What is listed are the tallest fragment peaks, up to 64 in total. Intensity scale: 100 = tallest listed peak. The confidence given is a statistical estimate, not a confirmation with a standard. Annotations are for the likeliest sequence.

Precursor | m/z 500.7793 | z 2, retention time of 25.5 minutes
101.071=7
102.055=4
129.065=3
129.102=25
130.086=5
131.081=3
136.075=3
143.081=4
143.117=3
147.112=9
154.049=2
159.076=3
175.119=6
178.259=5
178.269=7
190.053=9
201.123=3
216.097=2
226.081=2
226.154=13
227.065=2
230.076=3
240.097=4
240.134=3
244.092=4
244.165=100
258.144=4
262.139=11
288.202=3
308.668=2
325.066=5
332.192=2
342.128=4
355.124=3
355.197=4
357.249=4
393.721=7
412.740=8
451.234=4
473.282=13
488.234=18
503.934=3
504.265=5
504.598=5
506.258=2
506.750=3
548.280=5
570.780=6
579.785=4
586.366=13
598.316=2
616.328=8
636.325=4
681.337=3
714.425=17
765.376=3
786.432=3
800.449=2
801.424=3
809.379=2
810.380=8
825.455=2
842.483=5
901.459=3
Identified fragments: 714.43 is y6; 473.28 is y4; 586.37 is y5; 101.07 is imm. Q; 175.12 is y1; 842.48 is y7; 288.20 is y2; 159.08 is b2; 131.08 is a2; 825.46 is y7-NH3
Peptide call: ASQQINALR
Certainty: high, 90%
Molecular formula: C41H73N15O14
Matched intensity: 16%
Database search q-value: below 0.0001
Observed mass: 999.544 Da
Stretches of unproven order: A1-S2, N6-A7
Another precursor seems to contribute: NDEDQKIEQDGIKPEDK, charge 4, m/z 500.99; its peaks: 147.11 is y1; 230.08 is b2; 262.14 is y2; 488.23 is y4; 616.33 is y5; 786.43 is y7; 901.46 is y8

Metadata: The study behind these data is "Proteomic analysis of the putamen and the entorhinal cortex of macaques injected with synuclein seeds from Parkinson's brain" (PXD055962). Experimental condition: organism: Papio (baboon). enzyme=trypsin. Run on Orbitrap Fusion Lumos, fragmented with HCD.